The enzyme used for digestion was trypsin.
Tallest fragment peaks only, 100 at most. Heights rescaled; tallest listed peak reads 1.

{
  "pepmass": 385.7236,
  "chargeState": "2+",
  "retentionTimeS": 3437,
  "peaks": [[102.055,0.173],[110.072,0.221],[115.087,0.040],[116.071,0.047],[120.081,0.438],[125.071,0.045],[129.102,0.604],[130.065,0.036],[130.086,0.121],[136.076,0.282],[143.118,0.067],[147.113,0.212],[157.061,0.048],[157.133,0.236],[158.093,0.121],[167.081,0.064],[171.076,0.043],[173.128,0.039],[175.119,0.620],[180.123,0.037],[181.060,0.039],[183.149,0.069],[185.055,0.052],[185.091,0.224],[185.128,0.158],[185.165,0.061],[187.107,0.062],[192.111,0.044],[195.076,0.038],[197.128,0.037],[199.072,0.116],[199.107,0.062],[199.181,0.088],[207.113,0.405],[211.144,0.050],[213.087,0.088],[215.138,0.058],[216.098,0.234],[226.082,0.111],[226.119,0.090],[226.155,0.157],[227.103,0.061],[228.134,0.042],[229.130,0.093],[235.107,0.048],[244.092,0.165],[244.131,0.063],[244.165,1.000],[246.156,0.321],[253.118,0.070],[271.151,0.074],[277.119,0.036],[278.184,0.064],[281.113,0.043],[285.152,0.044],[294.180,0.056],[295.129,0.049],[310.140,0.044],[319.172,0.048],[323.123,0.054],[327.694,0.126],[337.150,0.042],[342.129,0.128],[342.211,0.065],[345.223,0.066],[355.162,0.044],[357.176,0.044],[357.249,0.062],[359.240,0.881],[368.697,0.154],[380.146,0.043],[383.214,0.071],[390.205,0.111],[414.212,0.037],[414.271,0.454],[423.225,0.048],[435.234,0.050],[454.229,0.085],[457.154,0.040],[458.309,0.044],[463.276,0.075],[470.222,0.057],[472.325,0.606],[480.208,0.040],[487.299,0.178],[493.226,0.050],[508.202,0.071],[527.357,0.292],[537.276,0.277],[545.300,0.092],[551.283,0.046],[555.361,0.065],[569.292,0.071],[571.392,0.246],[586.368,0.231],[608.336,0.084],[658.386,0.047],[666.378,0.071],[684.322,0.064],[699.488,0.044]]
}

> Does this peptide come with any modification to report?
No modification to report.

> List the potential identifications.
- NELGLPK [secure, 98%]

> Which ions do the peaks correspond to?
m/z 102.055: imm(E)
m/z 129.102: y1-H2O
m/z 130.086: y1-NH3
m/z 147.113: y1
m/z 216.098: a2
m/z 226.082: b2-H2O
m/z 226.155: y2-H2O
m/z 244.092: b2
m/z 244.165: y2
m/z 357.176: b3
m/z 357.249: y3
m/z 414.271: y4
m/z 527.357: y5
Likely interfering peptide: DPEDKVILAR, 3+, precursor 385.88. Ions: y1 175.119, b2 213.087, y2 246.156, b3 342.129, y3 359.240, b4 457.154, y4 472.325, y5 571.392, b6 684.322, y6 699.488